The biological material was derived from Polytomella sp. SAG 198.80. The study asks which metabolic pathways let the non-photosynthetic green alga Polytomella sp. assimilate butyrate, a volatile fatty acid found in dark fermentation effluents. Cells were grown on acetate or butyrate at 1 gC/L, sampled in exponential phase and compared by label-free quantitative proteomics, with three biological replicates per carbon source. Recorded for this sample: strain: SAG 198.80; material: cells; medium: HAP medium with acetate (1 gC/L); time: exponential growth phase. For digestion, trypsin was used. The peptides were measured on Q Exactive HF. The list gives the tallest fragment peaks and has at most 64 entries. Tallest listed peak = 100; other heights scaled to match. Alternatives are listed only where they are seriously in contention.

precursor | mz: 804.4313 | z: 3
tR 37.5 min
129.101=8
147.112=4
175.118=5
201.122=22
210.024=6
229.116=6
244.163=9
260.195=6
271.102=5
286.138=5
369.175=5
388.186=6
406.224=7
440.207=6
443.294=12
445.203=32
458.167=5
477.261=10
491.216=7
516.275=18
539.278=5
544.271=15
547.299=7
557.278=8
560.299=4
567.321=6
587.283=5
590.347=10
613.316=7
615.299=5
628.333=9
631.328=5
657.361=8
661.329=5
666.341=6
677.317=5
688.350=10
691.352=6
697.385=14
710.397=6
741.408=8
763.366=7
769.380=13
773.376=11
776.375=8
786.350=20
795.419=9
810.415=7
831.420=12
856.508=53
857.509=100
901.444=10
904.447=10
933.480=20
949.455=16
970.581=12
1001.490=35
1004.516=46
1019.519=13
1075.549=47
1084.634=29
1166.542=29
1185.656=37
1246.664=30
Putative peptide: DIGTAGFKPNPQTNLGPILASTAK (90%)
Modifications: none | Molecular formula: C107H175N29O34 | Precursor error: -5.6 ppm | From protein: aspartyl aminopeptidase (PPAR00522_LOCUS1995, A0A7S0YAC3) | Location: 237-260
Peak assignments:
* 147.112 = y1 +K
* 406.224 = y4 +STA
* 477.261 = y5 +A
* 590.347 = y6 +L
* 857.509 = y9 +GPI
* 970.581 = y10 +L
* 1084.634 = y11 +N
* 1185.656 = y12 +T
* 657.361 = y13^2 +Q
* 229.116 = b2 +DI
* 286.138 = b3 +G
* 1001.490 = b10
* 129.101 = y1-H2O
* 697.385 = y14-NH3^2
* 369.175 = b4-H2O
* 440.207 = b5-H2O
* 773.376 = b8-NH3
* 769.380 = b15-NH3^2
* 201.122 = a2